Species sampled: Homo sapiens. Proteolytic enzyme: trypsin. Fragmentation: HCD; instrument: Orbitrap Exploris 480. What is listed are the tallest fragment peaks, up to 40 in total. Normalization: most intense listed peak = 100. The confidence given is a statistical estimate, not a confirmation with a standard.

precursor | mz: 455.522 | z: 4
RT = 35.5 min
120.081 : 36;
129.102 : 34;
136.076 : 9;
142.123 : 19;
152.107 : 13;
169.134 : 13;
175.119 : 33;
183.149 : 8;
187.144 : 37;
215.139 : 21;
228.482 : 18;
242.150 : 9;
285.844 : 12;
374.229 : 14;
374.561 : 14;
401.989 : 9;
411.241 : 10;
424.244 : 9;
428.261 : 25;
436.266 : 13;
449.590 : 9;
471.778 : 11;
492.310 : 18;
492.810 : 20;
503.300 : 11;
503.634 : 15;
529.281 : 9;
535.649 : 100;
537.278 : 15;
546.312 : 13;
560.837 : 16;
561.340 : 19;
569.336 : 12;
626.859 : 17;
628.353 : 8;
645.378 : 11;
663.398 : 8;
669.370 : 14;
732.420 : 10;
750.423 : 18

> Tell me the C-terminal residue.
Residue: arginine (R).

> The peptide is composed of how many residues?
A total of 18 residues.

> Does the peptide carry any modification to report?
No, nothing to report.

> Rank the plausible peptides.
LTPVRPAAASPIVSGARR (almost certain)

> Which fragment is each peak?
175.119	y1
187.144	a2
215.139	b2
285.844	y8(3+)
401.989	y16(4+)
428.261	y8(2+)
471.778	y9(2+)
503.300	y15(3+)
503.634	y15(3+) isotope
529.281	y5-NH3
535.649	y16(3+)
546.312	y5
569.336	y17(3+)
626.859	y13(2+)
628.353	y6-NH3
645.378	y6